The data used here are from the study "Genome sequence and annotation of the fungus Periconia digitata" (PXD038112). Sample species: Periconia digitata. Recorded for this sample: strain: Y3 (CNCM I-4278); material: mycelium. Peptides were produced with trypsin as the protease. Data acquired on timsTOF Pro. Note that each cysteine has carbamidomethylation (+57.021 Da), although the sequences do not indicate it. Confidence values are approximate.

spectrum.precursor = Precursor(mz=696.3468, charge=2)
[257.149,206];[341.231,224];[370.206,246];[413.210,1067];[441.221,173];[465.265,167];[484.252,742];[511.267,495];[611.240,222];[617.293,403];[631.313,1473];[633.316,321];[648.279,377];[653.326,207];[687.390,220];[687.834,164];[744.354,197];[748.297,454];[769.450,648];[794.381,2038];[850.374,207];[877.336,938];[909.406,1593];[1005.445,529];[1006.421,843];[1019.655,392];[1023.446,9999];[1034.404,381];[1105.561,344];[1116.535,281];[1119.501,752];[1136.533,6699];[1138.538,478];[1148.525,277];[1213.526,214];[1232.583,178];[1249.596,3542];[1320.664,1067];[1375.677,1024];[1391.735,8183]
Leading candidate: AALLNDYFAHEK
Confidence: 0.99
Other possibilities: none in contention
Chemical formula: C64H94N16O19
Error: -6.5 ppm
Cleavages seen: 9 of 11
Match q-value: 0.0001
Source protein: glutamate--tRNA ligase (PDIGIT_LOCUS3067, A0A9W4XIS9)
Taxon: Periconia digitata
Measured neutral mass: 1390.679 Da
Peak assignments:
y3 413.210
y4 484.252
y5 631.313
parent-NH3++ 687.834
b7-NH3 744.354
y6 794.381
y7 909.406
y8-H2O 1005.445
y8-NH3 1006.421
y8 1023.446
b10 1116.535
y9-NH3 1119.501
y9 1136.533
y10-NH3 1232.583
y11 1320.664